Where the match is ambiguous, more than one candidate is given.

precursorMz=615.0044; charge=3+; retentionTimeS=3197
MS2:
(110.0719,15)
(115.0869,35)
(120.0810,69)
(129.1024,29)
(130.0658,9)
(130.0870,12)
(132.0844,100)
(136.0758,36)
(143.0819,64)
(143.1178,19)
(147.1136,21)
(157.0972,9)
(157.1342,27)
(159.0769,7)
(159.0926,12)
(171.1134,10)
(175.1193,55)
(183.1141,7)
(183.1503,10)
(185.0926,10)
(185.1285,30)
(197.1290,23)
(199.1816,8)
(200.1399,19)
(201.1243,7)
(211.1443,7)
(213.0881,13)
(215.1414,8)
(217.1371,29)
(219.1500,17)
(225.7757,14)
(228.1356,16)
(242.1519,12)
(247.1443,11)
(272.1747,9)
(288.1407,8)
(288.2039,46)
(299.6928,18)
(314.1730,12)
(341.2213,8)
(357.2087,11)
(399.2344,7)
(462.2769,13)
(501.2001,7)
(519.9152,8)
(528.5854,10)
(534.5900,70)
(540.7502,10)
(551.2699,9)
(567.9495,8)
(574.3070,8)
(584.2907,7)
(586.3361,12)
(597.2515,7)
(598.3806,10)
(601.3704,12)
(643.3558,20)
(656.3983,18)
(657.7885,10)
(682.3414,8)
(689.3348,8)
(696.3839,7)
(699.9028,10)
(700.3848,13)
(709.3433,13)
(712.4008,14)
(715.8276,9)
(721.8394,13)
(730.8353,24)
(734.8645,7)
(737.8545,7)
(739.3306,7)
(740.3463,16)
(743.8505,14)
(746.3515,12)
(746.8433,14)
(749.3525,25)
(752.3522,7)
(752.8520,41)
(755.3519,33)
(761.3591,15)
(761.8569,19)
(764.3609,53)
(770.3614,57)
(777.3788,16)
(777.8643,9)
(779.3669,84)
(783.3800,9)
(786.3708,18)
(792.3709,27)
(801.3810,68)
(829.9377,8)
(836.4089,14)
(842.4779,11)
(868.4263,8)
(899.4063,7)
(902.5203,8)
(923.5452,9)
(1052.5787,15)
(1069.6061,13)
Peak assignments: 175.1193 (y1) | 288.2039 (y2) | 598.3806 (y5) | 299.6928 (y5^2) | 357.2087 (y6^2) | 923.5452 (y8) | 462.2769 (y8^2) | 586.3361 (y10^2) | 643.3558 (y11^2) | 699.9028 (y12^2) | 829.9377 (y14^2) | 185.1285 (b2) | 314.1730 (b3) | 696.3839 (y6-17) | 157.1342 (a2) | 120.0810 (F immonium)
Call: ALEMLNFTPIN(deam)GRPIR
Conf.: 99%
Also possible: n/a
PTMs: deamidation on N11
Elemental formula: C82H135N23O23S
Monoisotopic mass: 1841.9822 Da
Error: +5.0 ppm
Explained intensity: 19%

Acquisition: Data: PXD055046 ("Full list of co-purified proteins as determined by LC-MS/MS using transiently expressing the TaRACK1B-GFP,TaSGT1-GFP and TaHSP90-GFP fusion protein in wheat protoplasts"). Species: Triticum aestivum. Proteins were proteolysed with trypsin. Fragmented using HCD.